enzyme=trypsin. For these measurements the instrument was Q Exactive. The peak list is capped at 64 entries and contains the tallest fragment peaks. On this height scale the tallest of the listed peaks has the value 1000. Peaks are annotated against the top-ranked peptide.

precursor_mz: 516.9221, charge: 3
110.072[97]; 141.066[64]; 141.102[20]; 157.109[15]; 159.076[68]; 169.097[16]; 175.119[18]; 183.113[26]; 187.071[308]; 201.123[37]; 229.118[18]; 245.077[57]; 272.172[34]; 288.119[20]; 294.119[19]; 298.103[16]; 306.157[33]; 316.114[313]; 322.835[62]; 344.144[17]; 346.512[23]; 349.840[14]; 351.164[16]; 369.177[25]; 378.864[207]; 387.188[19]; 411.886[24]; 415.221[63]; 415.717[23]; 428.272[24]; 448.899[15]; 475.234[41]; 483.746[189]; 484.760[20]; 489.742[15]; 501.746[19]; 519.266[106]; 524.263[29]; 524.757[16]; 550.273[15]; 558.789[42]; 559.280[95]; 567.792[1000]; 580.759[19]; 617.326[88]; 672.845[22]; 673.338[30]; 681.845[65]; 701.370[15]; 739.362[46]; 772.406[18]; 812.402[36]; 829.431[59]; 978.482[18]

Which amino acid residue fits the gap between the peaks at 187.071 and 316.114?
The observed gap, 129.043, agrees with the residue mass of glutamate (E), 129.043.

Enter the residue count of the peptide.
The peptide has 15 residues.

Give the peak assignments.
175.119 y1 +R, 272.172 y2 +P, 428.272 y3 +R, 701.370 y6 +GSE, 772.406 y7 +A, 829.431 y8 +G, 415.221 y8(2+), 483.746 y9(2+) +H, 519.266 y10(2+) +A, 567.792 y11(2+) +P, 617.326 y12(2+) +V, 411.886 y12(3+), 681.845 y13(2+) +E, 739.362 y14(2+) +D, 187.071 b2 +AD, 316.114 b3 +E, 157.109 y1-H2O, 812.402 y8-NH3, 475.234 y9-NH3(2+), 558.789 y11-H2O(2+), 559.280 y11-NH3(2+), 672.845 y13-H2O(2+), 673.338 y13-NH3(2+), 298.103 b3-H2O, 159.076 a2, 288.119 a3, 141.102 int PA-CO, 169.097 int PA, 201.123 int EV-CO, 229.118 int EV, 245.077 int DE, 306.157 int PAH, 344.144 int DEV, 110.072 Imm-H

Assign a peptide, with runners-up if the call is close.
ADEVPAHGAGSERPR
Estimated probability: 99%
Lower-ranked matches: n/a